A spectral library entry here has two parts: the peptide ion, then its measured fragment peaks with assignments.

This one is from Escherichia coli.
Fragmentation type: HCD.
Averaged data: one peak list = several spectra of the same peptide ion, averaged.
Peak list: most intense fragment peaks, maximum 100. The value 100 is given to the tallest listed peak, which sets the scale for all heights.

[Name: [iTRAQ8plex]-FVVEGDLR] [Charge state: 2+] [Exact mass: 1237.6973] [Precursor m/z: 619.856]
m/z  Relative intensity  label
101.07  2
101.09  1
102.06  4  imm. E
103.83  2
110.07  5
129.10  2
130.10  1
136.08  6
139.09  5
141.09  4
141.10  6
143.10  7
143.11  2
145.10  8
145.11  4
147.11  7
149.12  5
153.11  2
156.11  5
157.10  3
157.11  1  y1-H2O
158.08  2
158.09  8  y1-NH3
159.10  2
160.09  4
161.11  4
162.10  3
163.10  6
163.11  5
165.12  4
166.10  13
175.12  31  y1
183.15  1
188.15  1
197.13  1
199.14  1  int. VV
201.12  2  int. VE-CO
201.18  21
203.18  6
205.19  7
219.15  2
219.19  14
221.19  4
223.20  4
229.12  3  int. VE
247.14  3
249.05  2
253.17  2
259.09  7
271.18  8  y2-NH3
284.09  1  int. EGD-H2O
286.14  1  y5-H2O++
288.20  100  y2
298.19  2
302.10  2  int. EGD
304.23  2
305.17  3
305.21  8  tag ion
323.22  3
333.16  2
376.25  3
386.20  1  y3-NH3
401.17  2  int. VEGD
418.29  2
424.28  6  a1
440.28  1
443.23  1  y4-NH3
451.32  9
452.28  23  b1
460.25  7  y4
523.35  3  a2
551.35  11  b2
589.30  3  y5
650.42  5  b3
688.36  6  y6
779.46  3  b4
787.43  10  y7
797.42  1
934.50  28
951.51  10  b6
1020.52  4
1076.60  1
1090.59  2
1092.60  3
1094.60  3
1096.60  4
1098.61  3
//
Match confidence: 99%

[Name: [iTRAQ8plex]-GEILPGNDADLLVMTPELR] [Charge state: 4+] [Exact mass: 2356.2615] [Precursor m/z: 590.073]
m/z  Relative intensity  label
101.07  4
102.06  21  imm. E
103.05  4
104.05  24  imm. M
110.07  67
127.09  8
136.08  45
139.09  10
141.10  9
143.10  9
143.11  7
145.10  19
145.11  7
147.11  9
149.12  4
153.11  12
155.08  16
157.10  4
158.06  4
158.08  8
160.08  4
162.10  10
163.11  6
166.10  23
174.10  26
174.13  11
175.12  37  y1
185.17  7
187.07  8
199.11  4
201.18  34
202.09  68
203.12  9
203.18  8
205.19  15
219.19  29
221.19  10
223.20  8
227.10  18
257.65  10  y4++
259.09  25
259.14  9
261.10  8
269.13  13  int. PGN
271.18  9  y2-NH3
273.13  26
288.20  36  y2
305.21  17  tag ion
308.68  4
323.22  13
330.15  30  int. MTP
362.23  25  b1
375.20  8
384.15  31  int. PGND
385.17  8
387.27  8
401.19  8
420.24  37
451.32  60
455.19  13  int. PGNDA
463.28  21  a2
490.27  9
492.28  22
497.27  11  y4-NH3
507.18  4
514.30  44  y4
522.35  11
524.21  8
533.32  12
548.37  7
552.21  12
553.19  13
570.22  45  int. PGNDAD
575.64  12
576.36  15  a3
603.36  4
604.36  100  b3
614.38  15
615.35  31  y5
634.37  13
683.30  11
689.44  4
693.37  9
717.45  56  b4
728.38  4  y6-H2O
746.39  48  y6
747.37  14
761.45  4
778.45  10
779.46  13
796.38  9
818.49  14
827.44  4  y7-H2O
845.46  33  y7
849.48  8
906.50  24
958.54  16  y8
977.53  10
1071.62  7  y9
1186.64  7  y10
//
Match confidence: 99%